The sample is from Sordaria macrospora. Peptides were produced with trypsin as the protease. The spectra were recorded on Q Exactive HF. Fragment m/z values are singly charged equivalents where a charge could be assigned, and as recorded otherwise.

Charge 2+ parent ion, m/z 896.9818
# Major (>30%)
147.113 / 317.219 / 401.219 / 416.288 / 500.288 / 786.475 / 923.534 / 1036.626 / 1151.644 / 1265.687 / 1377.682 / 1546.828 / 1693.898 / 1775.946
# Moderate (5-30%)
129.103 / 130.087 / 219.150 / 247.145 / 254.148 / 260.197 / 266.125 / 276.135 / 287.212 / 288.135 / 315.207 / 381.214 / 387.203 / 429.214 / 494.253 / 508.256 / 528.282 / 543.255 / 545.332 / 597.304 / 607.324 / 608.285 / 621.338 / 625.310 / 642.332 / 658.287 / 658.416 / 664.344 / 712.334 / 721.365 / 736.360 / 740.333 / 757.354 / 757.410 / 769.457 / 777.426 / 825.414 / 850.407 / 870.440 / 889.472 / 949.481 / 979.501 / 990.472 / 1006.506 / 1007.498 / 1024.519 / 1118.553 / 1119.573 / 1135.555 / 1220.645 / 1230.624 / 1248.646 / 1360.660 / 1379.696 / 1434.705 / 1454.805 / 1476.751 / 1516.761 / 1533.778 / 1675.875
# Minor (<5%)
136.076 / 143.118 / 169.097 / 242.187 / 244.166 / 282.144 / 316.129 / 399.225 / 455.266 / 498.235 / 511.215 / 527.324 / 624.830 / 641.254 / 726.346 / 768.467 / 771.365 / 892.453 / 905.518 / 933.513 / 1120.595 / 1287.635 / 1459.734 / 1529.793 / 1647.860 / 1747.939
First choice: VFD[Dehydrated]ALNDIHQLEVGIK
Match confidence: 85%
Other possibilities: another sequence or form - 15%
Mods: dehydration on D3
Molecular formula: C82H129N21O24
Theoretical neutral mass: 1791.9519 Da
Bond coverage: 13 of 15
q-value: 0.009
Source protein: Pyruvate carboxylase (SMACR_05967, A0A8S8ZUM7)
Protein positions: 649-664
Neutral mass: 1791.949 Da
Order taken from the database: D3-L5
Annotation:
m/z 129.103: y1-18
m/z 130.087: y1-17
m/z 147.113: y1
m/z 219.150: a2
m/z 242.187: y2-18
m/z 247.145: b2
m/z 260.197: y2
m/z 266.125: int HQ
m/z 282.144: int D[Dehydrated]AL
m/z 316.129: int FD[Dehydrated]A
m/z 317.219: y3
m/z 399.225: int LEVG
m/z 416.288: y4
m/z 429.214: int FD[Dehydrated]AL
m/z 500.288: a5
m/z 508.256: int HQLE
m/z 527.324: y5-18
m/z 528.282: b5
m/z 545.332: y5
m/z 624.830: b11^2
m/z 642.332: b6
m/z 658.416: y6
m/z 740.333: b7-17
m/z 757.354: b7
m/z 768.467: y7-18
m/z 786.475: y7
m/z 870.440: b8
m/z 905.518: y8-18
m/z 923.534: y8
m/z 979.501: a9
m/z 990.472: b9-17
m/z 1007.498: b9
m/z 1036.626: y9
m/z 1135.555: b10
m/z 1151.644: y10
m/z 1220.645: a11
m/z 1230.624: b11-18
m/z 1248.646: b11
m/z 1265.687: y11
m/z 1360.660: b12-17
m/z 1377.682: b12
m/z 1459.734: b13-17
m/z 1476.751: b13
m/z 1516.761: b14-17
m/z 1529.793: y14-17
m/z 1533.778: b14
m/z 1546.828: y14
m/z 1675.875: y15-18
m/z 1693.898: y15